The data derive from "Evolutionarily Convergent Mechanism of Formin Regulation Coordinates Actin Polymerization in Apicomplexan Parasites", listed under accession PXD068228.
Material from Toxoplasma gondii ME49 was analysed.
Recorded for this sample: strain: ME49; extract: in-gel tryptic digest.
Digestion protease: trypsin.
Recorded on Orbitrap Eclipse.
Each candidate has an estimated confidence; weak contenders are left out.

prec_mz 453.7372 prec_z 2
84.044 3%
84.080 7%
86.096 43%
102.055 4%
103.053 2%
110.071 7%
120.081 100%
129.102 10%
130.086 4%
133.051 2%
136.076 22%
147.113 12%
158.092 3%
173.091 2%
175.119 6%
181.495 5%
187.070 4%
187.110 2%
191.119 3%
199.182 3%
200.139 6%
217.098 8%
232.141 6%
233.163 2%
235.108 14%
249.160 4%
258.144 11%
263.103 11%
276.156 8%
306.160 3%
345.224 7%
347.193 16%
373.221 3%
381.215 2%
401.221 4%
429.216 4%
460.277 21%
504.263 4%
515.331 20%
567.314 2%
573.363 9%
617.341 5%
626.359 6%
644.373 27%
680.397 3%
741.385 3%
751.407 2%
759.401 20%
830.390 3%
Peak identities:
- immonium E-H2O, 84.044
- immonium L/I, 86.096
- immonium E, 102.055
- immonium F, 120.081
- y1-NH3, 158.092
- y1, 175.119
- int(EG), 187.070
- y2, 232.141
- a2, 235.108
- b2, 263.103
- y3, 345.224
- y5, 515.331
- y6-H2O, 626.359
- y6, 644.373
- y7-H2O, 741.385
- y7, 759.401
First choice: FDEGLLGR, near certain
Modifications: none | Monoisotopic mass: 905.4607 Da | Error: -0.9 ppm | Matched intensity: 58% | Backbone bonds with an ion: 6 of 7 | Taxon: Toxoplasma gondii | Order taken from the database: G4-L5